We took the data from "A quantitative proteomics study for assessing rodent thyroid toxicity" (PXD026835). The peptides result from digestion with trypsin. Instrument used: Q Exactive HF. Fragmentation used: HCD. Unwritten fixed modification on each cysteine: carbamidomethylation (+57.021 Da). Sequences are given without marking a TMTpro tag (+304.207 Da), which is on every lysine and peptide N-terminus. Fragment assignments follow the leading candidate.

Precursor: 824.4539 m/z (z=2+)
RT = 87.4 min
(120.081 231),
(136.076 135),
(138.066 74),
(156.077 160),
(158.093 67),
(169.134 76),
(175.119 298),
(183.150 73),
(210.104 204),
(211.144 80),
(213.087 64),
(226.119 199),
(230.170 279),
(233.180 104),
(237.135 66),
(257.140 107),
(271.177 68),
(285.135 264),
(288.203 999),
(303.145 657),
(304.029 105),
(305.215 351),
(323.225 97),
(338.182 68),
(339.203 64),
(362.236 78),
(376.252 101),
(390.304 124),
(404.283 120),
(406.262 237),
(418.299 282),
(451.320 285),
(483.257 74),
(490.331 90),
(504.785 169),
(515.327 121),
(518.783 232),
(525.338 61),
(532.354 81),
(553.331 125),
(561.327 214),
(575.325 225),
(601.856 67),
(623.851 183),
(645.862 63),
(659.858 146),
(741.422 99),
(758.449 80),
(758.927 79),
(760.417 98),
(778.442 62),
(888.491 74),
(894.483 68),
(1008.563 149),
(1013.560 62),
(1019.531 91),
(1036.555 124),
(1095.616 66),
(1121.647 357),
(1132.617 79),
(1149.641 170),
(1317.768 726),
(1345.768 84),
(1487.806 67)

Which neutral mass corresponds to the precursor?
A neutral mass of 1646.893 Da follows from (m/z − 1.00728) × 2.

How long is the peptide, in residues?
11 residues in total.

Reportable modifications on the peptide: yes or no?
The answer is no.

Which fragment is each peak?
mz,ion
303.145,y2+
376.252,b1+
532.354,b2+
758.449,b4+
1036.555,b6+
518.783,b6++
1149.641,b7+
575.325,b7++
623.851,b8++
1345.768,b9+
285.135,y2-H2O+
515.327,b2-NH3+
741.422,b4-NH3+
888.491,b5-NH3+
1019.531,b6-NH3+
1132.617,b7-NH3+
1008.563,a6+
1121.647,a7+
1317.768,a9+
120.081,Imm-F
305.215,tag ion

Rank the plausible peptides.
ARPEFMLPVHF, firm, 99%

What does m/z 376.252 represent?
The identity of the m/z 376.252 peak is b1+: the first residue (A), charge 1+.

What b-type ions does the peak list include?
b1, b2, b4, b6, b7, b8 and b9.

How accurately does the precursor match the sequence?
Calculated m/z 824.4537 implies an error of +0.3 ppm.

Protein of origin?
Glycogen phosphorylase, liver form (Pygl, P09811), residues 193 to 203.